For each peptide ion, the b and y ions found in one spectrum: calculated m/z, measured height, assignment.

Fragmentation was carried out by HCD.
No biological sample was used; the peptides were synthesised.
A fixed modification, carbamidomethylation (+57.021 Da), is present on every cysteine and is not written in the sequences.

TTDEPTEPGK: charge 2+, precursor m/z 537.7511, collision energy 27
147.113	8 "y1"
203.103	54 "b2"
204.134	5 "y2"
301.187	65 "y3"
318.130	16 "b3"
430.230	5 "y4"
447.172	20 "b4"
487.227	7 "y9 2+"
531.277	16 "y5"
628.330	83 "y6"
757.373	20 "y7"
774.315	9 "b7"
872.400	100 "y8"
973.447	7 "y9"

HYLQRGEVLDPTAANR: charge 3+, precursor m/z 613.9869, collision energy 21
301.130	17 "b2"
315.172	4 "y6 2+"
372.685	3 "y7 2+"
492.257	11 "b8 2+"
548.799	14 "b9 2+"
606.312	100 "b10 2+"
629.337	59 "y6"
713.873	11 "y13 2+"
744.363	11 "y7"
770.416	37 "y14 2+"
851.947	32 "y15 2+"
857.448	5 "y8"

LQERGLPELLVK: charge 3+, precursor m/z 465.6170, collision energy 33
147.113	96 "y1"
242.150	14 "b2"
246.181	31 "y2"
292.661	4 "b5 2+"
349.203	4 "b6 2+"
349.726	59 "y6 2+"
359.265	14 "y3"
434.779	9 "y8 2+"
462.251	19 "b8 2+"
472.349	25 "y4"
512.829	7 "y9 2+"
518.793	11 "b9 2+"
527.294	3 "b4"
577.351	64 "y10 2+"
584.315	32 "b5"
601.392	15 "y5"
641.380	100 "y11 2+"
697.399	43 "b6"
698.445	54 "y6"
923.495	15 "b8"
1036.579	13 "b9"